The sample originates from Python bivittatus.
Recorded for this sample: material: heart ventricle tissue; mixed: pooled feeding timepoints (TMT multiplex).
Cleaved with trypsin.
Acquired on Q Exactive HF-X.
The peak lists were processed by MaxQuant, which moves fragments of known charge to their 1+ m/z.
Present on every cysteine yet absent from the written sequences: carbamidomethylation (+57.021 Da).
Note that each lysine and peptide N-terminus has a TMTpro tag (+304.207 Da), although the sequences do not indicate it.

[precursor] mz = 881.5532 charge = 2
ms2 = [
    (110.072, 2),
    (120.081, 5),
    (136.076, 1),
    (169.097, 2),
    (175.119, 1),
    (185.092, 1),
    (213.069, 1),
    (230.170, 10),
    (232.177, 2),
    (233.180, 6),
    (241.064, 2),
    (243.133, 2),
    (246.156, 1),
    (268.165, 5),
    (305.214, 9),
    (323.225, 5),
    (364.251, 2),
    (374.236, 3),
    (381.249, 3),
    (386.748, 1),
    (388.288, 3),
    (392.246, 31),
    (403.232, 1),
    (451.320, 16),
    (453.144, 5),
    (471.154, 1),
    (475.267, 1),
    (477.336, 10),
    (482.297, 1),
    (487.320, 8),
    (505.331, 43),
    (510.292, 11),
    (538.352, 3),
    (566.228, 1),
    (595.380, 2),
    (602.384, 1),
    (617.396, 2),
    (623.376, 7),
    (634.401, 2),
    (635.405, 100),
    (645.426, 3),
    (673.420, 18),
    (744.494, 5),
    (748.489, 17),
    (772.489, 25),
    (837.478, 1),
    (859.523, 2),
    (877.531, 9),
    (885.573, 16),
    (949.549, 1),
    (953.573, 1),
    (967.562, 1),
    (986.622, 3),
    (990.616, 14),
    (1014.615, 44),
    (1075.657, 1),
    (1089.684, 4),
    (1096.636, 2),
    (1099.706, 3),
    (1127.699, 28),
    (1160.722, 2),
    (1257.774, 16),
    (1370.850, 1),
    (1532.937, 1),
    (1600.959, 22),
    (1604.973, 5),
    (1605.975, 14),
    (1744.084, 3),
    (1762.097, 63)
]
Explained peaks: y(1) +K at 451.320, y(2) +S at 538.352, y(3) +P at 635.405, y(4) +I at 748.489, y(5) +E at 877.531, y(6) +L at 990.616, y(7) +V at 1089.684, y(8) +A at 1160.722, y(9) +P at 1257.774, y(10) +L at 1370.850, b(1) +S at 392.246, b(2) +L at 505.331, b(3) +P at 602.384, b(4) +A at 673.420, b(5) +V at 772.489, b(6) +L at 885.573, b(7) +E at 1014.615, b(8) +I at 1127.699, y(3)-H2O at 617.396, y(5)-H2O at 859.523, b(2)-H2O at 487.320, a(1) at 364.251, a(2) at 477.336, a(4) at 645.426, a(5) at 744.494, a(7) at 986.622, a(8) at 1099.706, precursor at 1762.097, internal PA at 169.097, internal PS at 185.092, internal LE at 243.133, internal PAV at 268.165, internal LPAV at 381.249, internal PAVLE at 510.292, internal PAVLEI at 623.376, tag ion at 305.214
Best match: SLPAVLEIPSK, 99%
Monoisotopic mass: 1761.0897 Da | Explained intensity: 83% | Bond coverage: 10 of 10 | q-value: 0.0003 | Protein: V-type proton ATPase subunit F (ATP6V1F, A0A9F2R5W4) | Residues: 84-94 | Species: Python bivittatus | Order not fixed by the main ion series: none